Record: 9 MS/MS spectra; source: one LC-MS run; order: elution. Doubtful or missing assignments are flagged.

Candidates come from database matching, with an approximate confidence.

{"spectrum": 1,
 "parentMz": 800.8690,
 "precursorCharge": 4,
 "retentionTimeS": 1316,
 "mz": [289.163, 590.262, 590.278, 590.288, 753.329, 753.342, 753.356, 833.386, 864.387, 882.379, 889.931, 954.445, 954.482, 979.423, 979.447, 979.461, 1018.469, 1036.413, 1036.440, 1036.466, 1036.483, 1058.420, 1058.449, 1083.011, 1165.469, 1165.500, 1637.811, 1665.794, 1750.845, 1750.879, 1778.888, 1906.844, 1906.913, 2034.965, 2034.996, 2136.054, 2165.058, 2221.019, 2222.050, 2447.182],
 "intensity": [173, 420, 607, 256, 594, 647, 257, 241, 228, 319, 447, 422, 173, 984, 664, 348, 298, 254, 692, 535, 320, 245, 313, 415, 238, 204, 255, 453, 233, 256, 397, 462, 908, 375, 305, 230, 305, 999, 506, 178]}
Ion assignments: nothing assigned
Candidate sequences: no peptide assigned
Neutral mass: 3199.447 Da

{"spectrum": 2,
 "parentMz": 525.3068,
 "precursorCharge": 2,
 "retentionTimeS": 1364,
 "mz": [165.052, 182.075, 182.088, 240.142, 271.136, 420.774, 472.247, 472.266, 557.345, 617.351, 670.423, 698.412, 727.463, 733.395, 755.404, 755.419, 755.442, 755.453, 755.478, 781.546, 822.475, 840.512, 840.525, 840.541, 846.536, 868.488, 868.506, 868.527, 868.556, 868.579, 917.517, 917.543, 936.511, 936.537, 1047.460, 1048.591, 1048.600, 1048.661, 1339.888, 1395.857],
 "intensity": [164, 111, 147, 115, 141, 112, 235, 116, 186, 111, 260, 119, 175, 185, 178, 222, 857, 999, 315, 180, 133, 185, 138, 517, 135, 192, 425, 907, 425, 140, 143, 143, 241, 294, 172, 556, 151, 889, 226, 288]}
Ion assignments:
mz,ion
182.08,y1
936.51,y8
472.25,b4
698.41,b6
755.44,b7
868.53,b8
670.42,a6
840.53,a8
Candidate sequences:
  ISDRLIGIY [95%]
Error: +7.0 ppm; Matched intensity: 26%; Neutral mass: 1048.599 Da

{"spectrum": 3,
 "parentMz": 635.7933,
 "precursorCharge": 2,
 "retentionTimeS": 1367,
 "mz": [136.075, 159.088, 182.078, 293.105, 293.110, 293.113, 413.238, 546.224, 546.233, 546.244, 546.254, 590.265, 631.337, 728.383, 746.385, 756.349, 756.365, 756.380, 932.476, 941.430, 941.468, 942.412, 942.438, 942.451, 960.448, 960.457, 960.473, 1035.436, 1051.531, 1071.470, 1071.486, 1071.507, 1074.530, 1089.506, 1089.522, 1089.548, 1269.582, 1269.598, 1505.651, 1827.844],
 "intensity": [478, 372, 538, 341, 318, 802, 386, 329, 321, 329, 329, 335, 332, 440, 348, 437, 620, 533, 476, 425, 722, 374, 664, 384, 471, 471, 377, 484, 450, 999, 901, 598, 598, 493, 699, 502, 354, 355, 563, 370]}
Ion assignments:
mz,ion
182.08,y1
941.47,y7
960.46,b8
1089.51,b9
293.11,y2-H2O
546.23,b5-H2O
756.37,b7-H2O
942.45,b8-H2O
1071.49,b9-H2O
631.34,int. PHPLW
136.08,Imm-Y
Candidate sequences:
  EAEPHPLWEY [90%]
Error: +4.3 ppm; Matched intensity: 31%; Neutral mass: 1269.572 Da

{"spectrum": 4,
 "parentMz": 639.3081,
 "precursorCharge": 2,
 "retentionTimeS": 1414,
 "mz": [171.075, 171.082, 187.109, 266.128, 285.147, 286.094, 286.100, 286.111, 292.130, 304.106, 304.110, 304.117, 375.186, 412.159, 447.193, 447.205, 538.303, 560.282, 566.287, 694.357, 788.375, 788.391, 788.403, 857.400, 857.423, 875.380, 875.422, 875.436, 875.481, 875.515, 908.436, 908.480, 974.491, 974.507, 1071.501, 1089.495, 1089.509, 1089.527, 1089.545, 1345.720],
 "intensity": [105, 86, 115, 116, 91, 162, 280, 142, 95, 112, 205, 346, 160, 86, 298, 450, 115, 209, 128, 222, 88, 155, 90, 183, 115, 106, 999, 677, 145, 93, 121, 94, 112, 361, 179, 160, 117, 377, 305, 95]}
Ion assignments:
mz,ion
447.19,y3
560.28,y4
788.39,y6
875.42,y7
974.49,y8
1089.53,y9
304.12,b3
292.13,y2-H2O
857.42,y7-H2O
1071.50,y9-H2O
171.08,b2-H2O
286.10,b3-H2O
Candidate sequences:
  STDVSDLLHQY [99%]
Error: +6.3 ppm; Matched intensity: 40%; Neutral mass: 1276.602 Da

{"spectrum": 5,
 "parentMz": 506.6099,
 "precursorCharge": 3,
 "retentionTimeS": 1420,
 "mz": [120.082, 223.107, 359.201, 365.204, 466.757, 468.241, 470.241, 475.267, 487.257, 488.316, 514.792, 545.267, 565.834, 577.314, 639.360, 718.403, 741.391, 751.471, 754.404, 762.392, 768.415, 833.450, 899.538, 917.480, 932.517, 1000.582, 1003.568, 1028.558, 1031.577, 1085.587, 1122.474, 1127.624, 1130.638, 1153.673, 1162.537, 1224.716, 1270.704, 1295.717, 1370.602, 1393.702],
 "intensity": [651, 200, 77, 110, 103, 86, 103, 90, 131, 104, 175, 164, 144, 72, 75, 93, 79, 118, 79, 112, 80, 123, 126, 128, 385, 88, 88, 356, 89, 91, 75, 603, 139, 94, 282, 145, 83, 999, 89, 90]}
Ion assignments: nothing assigned
Candidate sequences: unknown
Neutral mass: 1516.808 Da

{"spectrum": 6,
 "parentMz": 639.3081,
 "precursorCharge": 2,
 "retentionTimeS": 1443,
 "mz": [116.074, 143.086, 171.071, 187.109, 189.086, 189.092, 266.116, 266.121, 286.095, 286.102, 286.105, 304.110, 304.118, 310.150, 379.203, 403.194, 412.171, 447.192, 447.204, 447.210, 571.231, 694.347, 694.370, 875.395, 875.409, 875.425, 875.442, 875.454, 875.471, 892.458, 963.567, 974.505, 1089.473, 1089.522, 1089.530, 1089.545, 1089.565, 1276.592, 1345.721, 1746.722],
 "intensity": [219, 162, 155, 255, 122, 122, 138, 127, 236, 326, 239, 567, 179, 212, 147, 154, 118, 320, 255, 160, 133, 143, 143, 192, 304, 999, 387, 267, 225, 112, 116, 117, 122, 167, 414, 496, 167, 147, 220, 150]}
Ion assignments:
mz,ion
310.15,y2
447.20,y3
875.43,y7
974.51,y8
1089.52,y9
189.09,b2
304.11,b3
403.19,b4
171.07,b2-H2O
286.10,b3-H2O
Candidate sequences:
  STDVSDLLHQY [95%]
Error: +6.3 ppm; Matched intensity: 33%; Neutral mass: 1276.602 Da

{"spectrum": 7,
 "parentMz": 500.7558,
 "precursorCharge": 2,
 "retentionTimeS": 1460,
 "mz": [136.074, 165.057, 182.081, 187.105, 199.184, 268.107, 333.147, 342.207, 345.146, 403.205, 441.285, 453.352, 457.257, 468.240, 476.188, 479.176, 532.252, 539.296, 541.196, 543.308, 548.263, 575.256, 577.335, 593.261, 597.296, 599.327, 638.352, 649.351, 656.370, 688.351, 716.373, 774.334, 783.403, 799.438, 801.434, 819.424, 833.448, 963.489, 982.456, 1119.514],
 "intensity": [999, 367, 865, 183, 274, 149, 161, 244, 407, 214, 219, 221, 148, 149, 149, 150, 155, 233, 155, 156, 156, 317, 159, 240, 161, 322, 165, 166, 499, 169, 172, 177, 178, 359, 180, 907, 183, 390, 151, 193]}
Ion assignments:
mz,ion
182.08,y1
345.15,y2
774.33,y7
342.21,b3
441.29,b4
599.33,b6
656.37,b7
819.42,b8
638.35,b7-H2O
801.43,b8-H2O
199.18,a2
136.07,Imm-Y
Candidate sequences:
  LIDVGTGYY [95%]
Error: +5.7 ppm; Matched intensity: 48%; Neutral mass: 999.497 Da

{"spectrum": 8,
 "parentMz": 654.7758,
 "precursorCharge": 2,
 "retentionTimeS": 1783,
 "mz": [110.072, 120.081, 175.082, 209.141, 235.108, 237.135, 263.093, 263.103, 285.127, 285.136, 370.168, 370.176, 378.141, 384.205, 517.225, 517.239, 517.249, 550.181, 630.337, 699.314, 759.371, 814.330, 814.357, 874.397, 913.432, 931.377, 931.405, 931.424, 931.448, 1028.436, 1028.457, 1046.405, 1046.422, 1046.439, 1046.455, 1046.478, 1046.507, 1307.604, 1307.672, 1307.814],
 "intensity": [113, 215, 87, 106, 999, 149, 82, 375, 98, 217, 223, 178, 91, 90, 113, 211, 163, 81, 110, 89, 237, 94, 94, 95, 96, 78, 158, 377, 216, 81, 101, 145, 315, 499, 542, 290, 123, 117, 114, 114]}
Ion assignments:
mz,ion
370.18,y3
517.24,y4
630.34,y5
759.37,y6
874.40,y7
931.42,y8
1046.44,y9
263.10,b2
378.14,b3
550.18,b5
913.43,y8-H2O
1028.44,y9-H2O
235.11,a2
209.14,int. HV-CO
237.14,int. HV
285.14,int. FH
384.21,int. FHV
110.07,Imm-H
120.08,Imm-F
Candidate sequences:
  DFDGDEIFHVD [99%]
Error: +4.9 ppm; Matched intensity: 56%; Neutral mass: 1307.537 Da

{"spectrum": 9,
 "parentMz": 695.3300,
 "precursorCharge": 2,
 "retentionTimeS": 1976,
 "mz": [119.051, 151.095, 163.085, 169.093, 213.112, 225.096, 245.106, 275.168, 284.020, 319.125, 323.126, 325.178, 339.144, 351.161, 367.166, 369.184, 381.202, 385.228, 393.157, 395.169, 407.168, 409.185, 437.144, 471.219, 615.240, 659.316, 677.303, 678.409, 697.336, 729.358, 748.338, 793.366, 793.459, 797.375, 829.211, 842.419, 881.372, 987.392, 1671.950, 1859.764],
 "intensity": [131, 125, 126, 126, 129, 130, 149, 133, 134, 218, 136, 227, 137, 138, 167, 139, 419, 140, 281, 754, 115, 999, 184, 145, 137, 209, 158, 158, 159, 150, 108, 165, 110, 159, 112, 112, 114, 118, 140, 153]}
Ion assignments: nothing assigned
Candidate sequences: unidentified
Neutral mass: 1388.645 Da

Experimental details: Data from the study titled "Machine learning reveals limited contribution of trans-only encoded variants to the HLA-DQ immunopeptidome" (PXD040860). Sample source (organism): Homo sapiens. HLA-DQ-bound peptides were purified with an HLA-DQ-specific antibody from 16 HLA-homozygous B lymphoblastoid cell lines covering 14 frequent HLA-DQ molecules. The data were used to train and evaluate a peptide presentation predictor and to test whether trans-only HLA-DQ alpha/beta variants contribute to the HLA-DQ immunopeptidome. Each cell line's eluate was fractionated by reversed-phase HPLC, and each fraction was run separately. Recorded for this sample: run type: fraction series; strain: IHW09023; material: HLA-homozygous B lymphoblastoid cells; medium: RPMI with 15% fetal bovine serum and sodium pyruvate; extract: HLA-DQ-bound peptides (SPVL3 antibody affinity eluate); fraction: RP-HPLC fraction 22. Protease treatment was omitted before the peptides were measured. Recorded on TripleTOF 5600.